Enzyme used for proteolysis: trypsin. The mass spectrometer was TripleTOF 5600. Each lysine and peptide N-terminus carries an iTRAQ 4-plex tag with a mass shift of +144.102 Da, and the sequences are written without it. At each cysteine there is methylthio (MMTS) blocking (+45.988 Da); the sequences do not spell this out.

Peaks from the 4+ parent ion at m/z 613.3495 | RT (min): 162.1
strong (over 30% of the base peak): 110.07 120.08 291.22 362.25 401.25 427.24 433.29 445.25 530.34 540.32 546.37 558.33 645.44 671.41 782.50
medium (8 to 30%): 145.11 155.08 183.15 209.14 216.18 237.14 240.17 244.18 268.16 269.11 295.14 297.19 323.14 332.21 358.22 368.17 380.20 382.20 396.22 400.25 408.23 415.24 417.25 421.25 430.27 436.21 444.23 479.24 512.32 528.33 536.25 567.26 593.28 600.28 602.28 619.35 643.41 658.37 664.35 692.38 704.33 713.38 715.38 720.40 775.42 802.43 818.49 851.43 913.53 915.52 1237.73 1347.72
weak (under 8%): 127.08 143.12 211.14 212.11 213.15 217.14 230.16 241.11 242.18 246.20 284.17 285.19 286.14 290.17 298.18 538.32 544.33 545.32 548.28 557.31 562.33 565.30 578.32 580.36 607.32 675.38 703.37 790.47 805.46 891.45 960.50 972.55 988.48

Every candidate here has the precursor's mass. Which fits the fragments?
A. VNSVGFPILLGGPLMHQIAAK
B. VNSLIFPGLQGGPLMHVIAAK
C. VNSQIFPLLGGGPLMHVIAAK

B, which is VNSLIFPGLQGGPLMHVIAAK.

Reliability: firm
Fragment annotation: H immonium = 110.07, F immonium = 120.08, int(PG) = 155.08, int(HV-CO) = 209.14, a1 = 216.18, int(HV) = 237.14, int(MH-CO) = 241.11, b1 = 244.18, int(PGL) = 268.16, int(MH) = 269.11, y1 = 291.22, b2 = 358.22, y2 = 362.25, int(MHV) = 368.17, int(PGLQ) = 396.22, a3 = 417.25, b3-H2O = 427.24, y3 = 433.29, b3 = 445.25, a4 = 530.34, b4-H2O = 540.32, y4 = 546.37, b4 = 558.33, y5 = 645.44, b5 = 671.41, y6 = 782.50, b6 = 818.49, y7 = 913.53, b8 = 972.55, y11 = 1237.73